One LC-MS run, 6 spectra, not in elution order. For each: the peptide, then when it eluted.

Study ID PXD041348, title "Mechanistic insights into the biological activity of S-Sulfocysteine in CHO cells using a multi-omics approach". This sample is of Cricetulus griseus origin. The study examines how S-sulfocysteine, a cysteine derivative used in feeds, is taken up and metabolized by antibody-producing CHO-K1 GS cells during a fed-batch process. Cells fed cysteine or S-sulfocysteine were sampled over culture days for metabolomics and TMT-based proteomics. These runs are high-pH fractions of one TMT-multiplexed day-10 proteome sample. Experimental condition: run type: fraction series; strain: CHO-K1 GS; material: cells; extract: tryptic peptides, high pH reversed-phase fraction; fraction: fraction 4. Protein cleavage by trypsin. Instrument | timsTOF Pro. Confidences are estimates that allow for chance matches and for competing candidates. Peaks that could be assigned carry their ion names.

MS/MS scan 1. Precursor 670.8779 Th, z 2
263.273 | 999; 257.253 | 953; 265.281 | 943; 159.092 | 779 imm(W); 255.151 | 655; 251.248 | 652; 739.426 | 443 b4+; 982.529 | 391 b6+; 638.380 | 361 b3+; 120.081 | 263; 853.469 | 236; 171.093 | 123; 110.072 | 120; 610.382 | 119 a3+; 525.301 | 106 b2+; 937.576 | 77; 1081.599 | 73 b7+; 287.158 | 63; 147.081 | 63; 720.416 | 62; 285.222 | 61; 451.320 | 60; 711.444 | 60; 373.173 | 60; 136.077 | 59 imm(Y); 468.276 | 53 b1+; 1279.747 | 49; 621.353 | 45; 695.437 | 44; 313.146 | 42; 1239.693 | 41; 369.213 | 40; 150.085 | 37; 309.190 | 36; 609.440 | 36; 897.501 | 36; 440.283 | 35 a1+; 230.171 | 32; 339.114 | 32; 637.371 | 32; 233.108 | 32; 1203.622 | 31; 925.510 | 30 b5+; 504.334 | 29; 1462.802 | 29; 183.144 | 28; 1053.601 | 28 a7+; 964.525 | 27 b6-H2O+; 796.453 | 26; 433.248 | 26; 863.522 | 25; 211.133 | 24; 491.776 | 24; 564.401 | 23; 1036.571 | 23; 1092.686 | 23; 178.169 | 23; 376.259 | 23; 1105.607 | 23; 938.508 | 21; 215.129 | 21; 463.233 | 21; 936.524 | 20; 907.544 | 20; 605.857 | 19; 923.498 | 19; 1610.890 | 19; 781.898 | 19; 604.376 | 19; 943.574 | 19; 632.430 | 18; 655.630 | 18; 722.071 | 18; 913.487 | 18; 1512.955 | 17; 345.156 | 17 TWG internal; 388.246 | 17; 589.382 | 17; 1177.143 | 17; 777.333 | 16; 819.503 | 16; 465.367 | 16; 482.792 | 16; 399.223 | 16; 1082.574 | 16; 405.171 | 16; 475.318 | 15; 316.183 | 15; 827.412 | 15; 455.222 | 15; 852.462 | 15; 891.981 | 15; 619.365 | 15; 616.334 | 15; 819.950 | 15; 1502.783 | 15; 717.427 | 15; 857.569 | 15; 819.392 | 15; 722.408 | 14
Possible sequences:
  [+304.2071]-YGITWGVLGA (high)
tR = 157.2 min

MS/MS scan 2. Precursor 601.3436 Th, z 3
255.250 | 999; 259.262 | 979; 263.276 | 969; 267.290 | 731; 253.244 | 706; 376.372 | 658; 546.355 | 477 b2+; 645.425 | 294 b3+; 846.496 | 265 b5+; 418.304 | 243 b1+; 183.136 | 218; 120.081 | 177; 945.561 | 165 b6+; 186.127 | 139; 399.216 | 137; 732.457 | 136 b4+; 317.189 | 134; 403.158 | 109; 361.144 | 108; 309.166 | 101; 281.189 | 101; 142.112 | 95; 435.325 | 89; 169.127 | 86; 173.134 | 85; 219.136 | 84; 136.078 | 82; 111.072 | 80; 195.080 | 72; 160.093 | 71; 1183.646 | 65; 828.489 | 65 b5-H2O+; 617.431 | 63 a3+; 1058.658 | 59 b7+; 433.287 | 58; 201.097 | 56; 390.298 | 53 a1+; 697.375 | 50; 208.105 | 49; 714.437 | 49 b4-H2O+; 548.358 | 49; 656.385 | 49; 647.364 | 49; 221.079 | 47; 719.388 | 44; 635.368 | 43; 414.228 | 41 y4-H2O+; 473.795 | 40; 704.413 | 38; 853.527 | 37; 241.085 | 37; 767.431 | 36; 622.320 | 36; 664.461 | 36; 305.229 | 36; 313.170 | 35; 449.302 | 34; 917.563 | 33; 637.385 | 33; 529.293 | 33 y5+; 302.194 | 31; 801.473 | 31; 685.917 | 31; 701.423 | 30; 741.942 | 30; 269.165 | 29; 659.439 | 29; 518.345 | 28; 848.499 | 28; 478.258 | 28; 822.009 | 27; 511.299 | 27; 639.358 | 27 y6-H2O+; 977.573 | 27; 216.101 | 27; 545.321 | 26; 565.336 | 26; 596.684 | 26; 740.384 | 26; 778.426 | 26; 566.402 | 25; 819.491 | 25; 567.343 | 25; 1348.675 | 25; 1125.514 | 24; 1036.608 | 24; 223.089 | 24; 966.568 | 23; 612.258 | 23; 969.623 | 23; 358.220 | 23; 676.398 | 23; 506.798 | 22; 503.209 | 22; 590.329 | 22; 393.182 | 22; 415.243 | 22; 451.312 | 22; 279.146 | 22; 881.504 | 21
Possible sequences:
  [+304.2071]-LQVSNVLSQPLTQA (fairly high)
tR = 142.4 min

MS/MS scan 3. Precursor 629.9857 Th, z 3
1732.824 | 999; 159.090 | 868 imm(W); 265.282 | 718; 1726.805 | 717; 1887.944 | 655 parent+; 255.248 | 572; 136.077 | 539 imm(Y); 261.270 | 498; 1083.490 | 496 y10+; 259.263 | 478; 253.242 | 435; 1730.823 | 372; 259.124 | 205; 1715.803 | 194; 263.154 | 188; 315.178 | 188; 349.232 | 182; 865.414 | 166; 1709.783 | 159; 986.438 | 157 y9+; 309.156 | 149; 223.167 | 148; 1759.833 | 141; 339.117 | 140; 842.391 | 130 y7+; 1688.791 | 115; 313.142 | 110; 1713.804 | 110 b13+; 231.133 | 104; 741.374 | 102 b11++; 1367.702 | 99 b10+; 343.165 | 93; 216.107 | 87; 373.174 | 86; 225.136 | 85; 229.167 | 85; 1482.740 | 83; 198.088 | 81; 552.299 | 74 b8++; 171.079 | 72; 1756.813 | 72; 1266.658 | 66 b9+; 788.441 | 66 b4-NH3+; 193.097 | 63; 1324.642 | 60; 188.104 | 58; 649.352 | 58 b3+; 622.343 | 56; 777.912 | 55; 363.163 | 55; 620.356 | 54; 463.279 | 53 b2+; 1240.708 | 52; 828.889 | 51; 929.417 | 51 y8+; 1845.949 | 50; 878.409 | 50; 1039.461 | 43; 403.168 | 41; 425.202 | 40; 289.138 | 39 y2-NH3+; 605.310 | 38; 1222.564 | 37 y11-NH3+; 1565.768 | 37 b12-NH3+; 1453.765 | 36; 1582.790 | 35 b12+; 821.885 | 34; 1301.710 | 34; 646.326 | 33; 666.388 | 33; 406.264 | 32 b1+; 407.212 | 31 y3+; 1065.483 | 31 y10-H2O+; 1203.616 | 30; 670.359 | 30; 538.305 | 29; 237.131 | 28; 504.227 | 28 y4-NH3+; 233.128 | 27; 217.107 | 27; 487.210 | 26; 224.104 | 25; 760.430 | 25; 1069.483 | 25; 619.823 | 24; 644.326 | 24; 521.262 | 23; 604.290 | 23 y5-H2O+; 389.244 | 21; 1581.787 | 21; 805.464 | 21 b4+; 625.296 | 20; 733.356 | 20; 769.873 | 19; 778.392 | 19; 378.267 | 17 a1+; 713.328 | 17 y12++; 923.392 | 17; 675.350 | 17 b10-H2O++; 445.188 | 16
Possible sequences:
  [+304.2071]-TGWRPGSGYTNTMR (high)
tR = 65.7 min

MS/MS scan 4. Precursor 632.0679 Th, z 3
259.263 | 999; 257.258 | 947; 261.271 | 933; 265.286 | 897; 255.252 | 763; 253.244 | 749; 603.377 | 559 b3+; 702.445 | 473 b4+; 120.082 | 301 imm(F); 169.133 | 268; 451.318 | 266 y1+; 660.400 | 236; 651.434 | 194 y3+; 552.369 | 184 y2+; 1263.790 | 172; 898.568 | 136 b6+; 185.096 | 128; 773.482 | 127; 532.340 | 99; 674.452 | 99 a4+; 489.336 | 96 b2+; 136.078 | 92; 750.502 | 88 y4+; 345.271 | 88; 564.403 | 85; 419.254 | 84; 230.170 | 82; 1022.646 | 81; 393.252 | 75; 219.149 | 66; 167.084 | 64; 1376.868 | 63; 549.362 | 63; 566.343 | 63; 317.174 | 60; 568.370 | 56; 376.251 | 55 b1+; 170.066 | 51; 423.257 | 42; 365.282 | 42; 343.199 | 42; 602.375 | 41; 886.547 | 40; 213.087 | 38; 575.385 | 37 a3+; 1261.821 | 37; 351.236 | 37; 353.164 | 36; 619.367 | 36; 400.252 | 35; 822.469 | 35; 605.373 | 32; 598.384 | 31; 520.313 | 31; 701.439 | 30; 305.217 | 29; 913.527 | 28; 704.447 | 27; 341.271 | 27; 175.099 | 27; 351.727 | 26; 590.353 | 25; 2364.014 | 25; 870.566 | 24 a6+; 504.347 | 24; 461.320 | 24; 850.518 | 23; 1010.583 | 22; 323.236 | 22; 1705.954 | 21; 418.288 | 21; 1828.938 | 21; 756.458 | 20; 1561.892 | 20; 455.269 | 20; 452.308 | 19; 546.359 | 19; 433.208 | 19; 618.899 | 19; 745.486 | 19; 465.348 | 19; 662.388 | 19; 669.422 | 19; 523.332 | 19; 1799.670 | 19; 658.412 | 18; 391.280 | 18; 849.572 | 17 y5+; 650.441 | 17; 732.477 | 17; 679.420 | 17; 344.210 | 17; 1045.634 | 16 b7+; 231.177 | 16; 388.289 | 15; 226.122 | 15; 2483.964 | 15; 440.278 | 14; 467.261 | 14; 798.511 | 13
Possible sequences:
  [+304.2071]-ALNVPVFVVVTK[+304.2071] (high)
tR = 153.4 min

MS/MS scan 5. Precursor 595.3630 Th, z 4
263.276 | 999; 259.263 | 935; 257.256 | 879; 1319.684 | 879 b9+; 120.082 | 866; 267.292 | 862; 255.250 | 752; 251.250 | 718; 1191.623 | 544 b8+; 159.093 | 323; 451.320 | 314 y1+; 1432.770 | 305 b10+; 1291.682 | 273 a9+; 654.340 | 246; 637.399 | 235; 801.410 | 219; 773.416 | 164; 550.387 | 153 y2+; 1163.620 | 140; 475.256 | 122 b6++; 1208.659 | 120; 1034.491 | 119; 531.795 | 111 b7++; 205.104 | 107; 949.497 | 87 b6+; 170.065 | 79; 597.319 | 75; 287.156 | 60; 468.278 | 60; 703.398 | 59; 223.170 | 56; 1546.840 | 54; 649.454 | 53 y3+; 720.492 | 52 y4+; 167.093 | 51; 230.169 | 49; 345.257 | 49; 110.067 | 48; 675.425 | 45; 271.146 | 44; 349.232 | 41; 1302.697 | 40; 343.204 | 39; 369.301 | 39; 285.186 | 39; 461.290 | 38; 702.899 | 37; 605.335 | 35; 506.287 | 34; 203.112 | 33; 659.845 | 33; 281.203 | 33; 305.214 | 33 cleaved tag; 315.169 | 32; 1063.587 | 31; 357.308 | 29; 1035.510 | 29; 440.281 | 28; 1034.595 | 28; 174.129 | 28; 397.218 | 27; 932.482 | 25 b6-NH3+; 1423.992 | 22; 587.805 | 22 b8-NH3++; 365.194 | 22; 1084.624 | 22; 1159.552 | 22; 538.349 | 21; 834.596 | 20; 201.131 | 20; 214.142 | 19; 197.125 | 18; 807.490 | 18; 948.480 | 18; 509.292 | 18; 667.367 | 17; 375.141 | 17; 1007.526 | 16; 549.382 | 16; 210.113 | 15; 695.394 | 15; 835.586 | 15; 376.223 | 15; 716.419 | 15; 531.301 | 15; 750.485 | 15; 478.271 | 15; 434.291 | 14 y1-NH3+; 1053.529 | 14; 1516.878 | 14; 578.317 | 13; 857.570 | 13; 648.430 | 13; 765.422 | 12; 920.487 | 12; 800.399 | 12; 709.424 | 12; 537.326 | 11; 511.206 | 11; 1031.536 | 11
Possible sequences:
  [+304.2071]-RETSGNLEQLLLAVVK[+304.2071] (high)
tR = 161.4 min

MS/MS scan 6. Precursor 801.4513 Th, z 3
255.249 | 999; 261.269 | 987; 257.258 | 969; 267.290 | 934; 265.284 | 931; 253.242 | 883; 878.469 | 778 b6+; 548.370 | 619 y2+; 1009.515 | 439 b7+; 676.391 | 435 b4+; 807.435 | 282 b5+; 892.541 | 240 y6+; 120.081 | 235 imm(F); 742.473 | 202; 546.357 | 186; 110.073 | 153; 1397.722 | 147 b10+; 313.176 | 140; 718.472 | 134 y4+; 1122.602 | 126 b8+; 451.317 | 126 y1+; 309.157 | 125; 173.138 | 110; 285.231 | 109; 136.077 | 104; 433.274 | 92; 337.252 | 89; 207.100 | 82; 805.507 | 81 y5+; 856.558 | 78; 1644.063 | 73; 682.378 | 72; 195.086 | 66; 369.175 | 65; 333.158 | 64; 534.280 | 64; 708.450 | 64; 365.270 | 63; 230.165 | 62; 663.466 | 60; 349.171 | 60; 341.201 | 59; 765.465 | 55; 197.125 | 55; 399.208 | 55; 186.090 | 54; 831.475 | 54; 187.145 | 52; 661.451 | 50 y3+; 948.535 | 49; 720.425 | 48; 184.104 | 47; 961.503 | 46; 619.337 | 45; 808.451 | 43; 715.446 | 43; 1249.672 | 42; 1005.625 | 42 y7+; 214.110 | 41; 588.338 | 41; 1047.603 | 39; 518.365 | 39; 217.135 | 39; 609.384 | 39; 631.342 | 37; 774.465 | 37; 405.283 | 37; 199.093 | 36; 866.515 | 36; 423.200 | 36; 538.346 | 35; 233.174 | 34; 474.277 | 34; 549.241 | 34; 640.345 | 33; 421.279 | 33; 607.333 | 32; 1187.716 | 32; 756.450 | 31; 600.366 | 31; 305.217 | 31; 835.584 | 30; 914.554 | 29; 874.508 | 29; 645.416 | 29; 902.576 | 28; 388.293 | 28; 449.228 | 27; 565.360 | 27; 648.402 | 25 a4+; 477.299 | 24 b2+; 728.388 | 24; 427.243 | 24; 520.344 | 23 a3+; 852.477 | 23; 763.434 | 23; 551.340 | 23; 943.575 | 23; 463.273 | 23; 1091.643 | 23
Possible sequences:
  [+304.2071]-ATAQMAMLQFISSGLPK[+304.2071] (high)
tR = 168.7 min